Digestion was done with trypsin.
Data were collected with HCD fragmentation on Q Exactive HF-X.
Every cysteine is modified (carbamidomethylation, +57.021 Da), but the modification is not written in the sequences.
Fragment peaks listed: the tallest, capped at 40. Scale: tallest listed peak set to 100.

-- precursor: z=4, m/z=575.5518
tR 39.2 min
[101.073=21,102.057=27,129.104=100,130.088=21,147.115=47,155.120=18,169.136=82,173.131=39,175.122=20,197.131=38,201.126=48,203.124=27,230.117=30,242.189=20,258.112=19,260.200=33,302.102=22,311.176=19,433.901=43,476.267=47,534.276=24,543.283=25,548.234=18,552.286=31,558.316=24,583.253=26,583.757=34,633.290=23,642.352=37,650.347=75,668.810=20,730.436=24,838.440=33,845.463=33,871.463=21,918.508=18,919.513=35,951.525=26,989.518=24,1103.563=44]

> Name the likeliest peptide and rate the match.
* LKDGEVTQEPVNGSN(deam)GYHIIK (confidence 98%)

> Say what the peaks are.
[(129.104, "y1-H2O"), (650.347, "y12++"), (147.115, "y1"), (1103.563, "y10"), (433.901, "y12+++"), (642.352, "b6"), (260.200, "y2"), (845.463, "y7"), (552.286, "y10++"), (102.057, "Imm-E"), (543.283, "b5"), (989.518, "y9"), (730.436, "y6"), (302.102, "int. DGE"), (130.088, "y1-NH3"), (871.463, "b8"), (101.073, "Imm-Q"), (242.189, "b2"), (311.176, "int. PVN")]